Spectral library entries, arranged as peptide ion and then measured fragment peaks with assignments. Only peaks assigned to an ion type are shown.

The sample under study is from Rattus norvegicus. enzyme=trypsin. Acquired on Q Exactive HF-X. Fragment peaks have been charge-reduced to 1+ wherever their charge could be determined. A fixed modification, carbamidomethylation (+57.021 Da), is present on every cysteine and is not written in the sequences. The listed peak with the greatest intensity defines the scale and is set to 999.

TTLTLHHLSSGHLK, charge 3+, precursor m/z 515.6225
110.072 / 999 (imm H)
130.086 / 629 (y1-NH3)
129.102 / 349 (y1-H2O)
147.113 / 335 (y1)
878.484 / 257 (y8)
185.092 / 233 (b2-H2O)
628.346 / 183 (y6)
203.102 / 161 (b2)
260.197 / 134 (y2)
615.340 / 87 (y11++)
352.199 / 77 (int TLH)
1015.550 / 73 (y9)
439.746 / 70 (y8++)
Est. probability: 99%

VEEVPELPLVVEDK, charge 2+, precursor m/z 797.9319
229.118 / 999 (b2)
358.161 / 863 (b3)
201.123 / 498 (a2)
1138.637 / 404 (y10)
340.190 / 236 (int PEL)
227.102 / 217 (int PE)
649.395 / 207 (int PELPLV)
310.212 / 174 (int PLV)
490.251 / 141 (y4)
259.092 / 122 (int EE)
550.326 / 116 (int PELPL)
211.144 / 115 (int LP)
589.320 / 107 (y5)
409.283 / 105 (int PLVV)
912.545 / 89 (y8)
538.323 / 71 (int PLVVE)
129.102 / 67 (y1-H2O)
262.140 / 65 (y2)
653.354 / 62 (int PLVVED)
457.234 / 57 (b4)
102.055 / 56 (imm E)
199.108 / 56 (int PE-CO)
330.164 / 50 (a3)
391.182 / 49 (y3)
183.149 / 41 (int LP-CO)
373.171 / 40 (y3-H2O)
147.113 / 39 (y1)
324.229 / 35 (int LPL)
437.238 / 30 (int PELP)
241.082 / 27 (int EE-H2O)
1120.634 / 22 (y10-H2O)
130.086 / 20 (y1-NH3)
Est. probability: 99%

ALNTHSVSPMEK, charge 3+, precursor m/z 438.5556
157.134 / 999 (a2)
129.102 / 733 (y1-H2O)
147.113 / 688 (y1)
110.072 / 665 (imm H)
130.086 / 559 (y1-NH3)
504.249 / 391 (y4)
258.145 / 290 (y2-H2O)
777.380 / 277 (y7)
102.056 / 264 (imm E)
914.443 / 221 (y8)
591.284 / 217 (y5)
276.157 / 163 (y2)
185.129 / 137 (b2)
690.355 / 109 (y6)
440.188 / 76 (int NTHS)
407.200 / 73 (y3)
353.159 / 73 (int NTH)
499.251 / 64 (y9-H2O++)
Est. probability: 99%

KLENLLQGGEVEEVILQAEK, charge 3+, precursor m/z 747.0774
588.336 / 999 (y5)
1082.582 / 835 (b10)
701.420 / 792 (y6)
102.055 / 718 (imm E)
347.193 / 668 (y3)
129.102 / 634 (y1-H2O)
475.252 / 570 (y4)
800.487 / 524 (y7)
147.113 / 480 (y1)
1058.571 / 476 (y9)
929.531 / 472 (y8)
229.118 / 465 (int EV)
598.353 / 461 (b5)
711.440 / 432 (b6)
458.227 / 420 (y4-NH3)
358.161 / 388 (int EVE)
101.071 / 371 (imm Q)
839.495 / 356 (b7)
201.124 / 352 (int EV-CO)
244.093 / 342 (int EN)
259.092 / 309 (int EE)
130.086 / 288 (y1-NH3)
187.071 / 287 (int GE)
276.155 / 251 (y2)
457.240 / 248 (y4-H2O)
258.146 / 247 (y2-H2O)
355.232 / 200 (int LLQ)
357.176 / 189 (int LEN)
581.328 / 176 (b5-NH3)
199.180 / 164 (int LL-CO)
1065.550 / 163 (b10-NH3)
185.165 / 156 (int VI-CO)
115.051 / 153 (int GG)
471.245 / 146 (int EEVI)
213.161 / 143 (int VI)
329.144 / 143 (int QAE)
340.149 / 141 (int EVE-H2O)
953.541 / 139 (b9)
470.263 / 130 (int LENL)
227.177 / 122 (int LL)
468.242 / 119 (b4-NH3)
241.080 / 119 (int EE-H2O)
342.204 / 118 (y6-H2O++)
231.097 / 118 (int EE-CO)
371.230 / 115 (b3)
694.409 / 109 (b6-NH3)
228.135 / 97 (int NL)
1181.655 / 96 (b11)
186.087 / 95 (int QG)
Est. probability: 99%